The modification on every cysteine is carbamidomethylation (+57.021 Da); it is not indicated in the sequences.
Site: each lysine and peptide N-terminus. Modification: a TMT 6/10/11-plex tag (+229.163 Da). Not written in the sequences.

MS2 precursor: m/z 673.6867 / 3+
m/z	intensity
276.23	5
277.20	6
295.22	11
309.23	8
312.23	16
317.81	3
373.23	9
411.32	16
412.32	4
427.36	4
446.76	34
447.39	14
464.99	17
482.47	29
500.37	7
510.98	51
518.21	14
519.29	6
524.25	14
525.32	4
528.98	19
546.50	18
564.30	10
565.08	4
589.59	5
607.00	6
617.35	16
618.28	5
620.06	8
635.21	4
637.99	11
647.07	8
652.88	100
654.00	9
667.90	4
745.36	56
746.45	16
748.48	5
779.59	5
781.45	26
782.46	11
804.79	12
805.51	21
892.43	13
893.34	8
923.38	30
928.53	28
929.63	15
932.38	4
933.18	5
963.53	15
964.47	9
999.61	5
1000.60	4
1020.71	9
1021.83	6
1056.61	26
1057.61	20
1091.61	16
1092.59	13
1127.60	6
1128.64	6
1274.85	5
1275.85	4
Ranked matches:
1) QCVQFAGAFEQLVHR (confidence 0.99)
PTMs: only the fixed ones | Explained intensity: 73% | Cleavages seen: 12 of 14 | Species: Paratrimastix pyriformis | Precursor neutral mass: 2018.038 Da | Order taken from the database: Q1-C2, E10-Q11
Peak labels:
y2 312.23
y3 411.32
y4 524.25
y6 781.45
y7 928.53
y7++ 464.99
y8 999.61
y9 1056.61
y9++ 528.98
y10 1127.60
y10++ 564.30
y11++ 637.99
b2 518.21
b3 617.35
b3++ 309.23
b4 745.36
b4++ 373.23
b5 892.43
b5++ 446.76
b6 963.53
b6++ 482.47
b7++ 510.98
b8 1091.61
b8++ 546.50
b9++ 620.06
b11++ 748.48
b12++ 804.79
b14++ 923.38
y2-NH3 295.22
precursor-H2O+++ 667.90
y3 13C 412.32
b2 13C 519.29
y4 13C 525.32
b3 13C 618.28
b4 13C 746.45
y6 13C 782.46
b5 13C 893.34
y7 13C 929.63
b6 13C 964.47
y8 13C 1000.60
y9 13C 1057.61
b8 13C 1092.59

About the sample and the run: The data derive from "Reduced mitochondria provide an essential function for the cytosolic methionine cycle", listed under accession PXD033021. Taxonomy: Paratrimastix pyriformis. The sample: material: cells; tmt channels: differential centrifugation subcellular fractions (LOPIT). The peptides result from digestion with trypsin. Run on Orbitrap Fusion, fragmented with CID. Fragment tolerance: 0.5 m/z.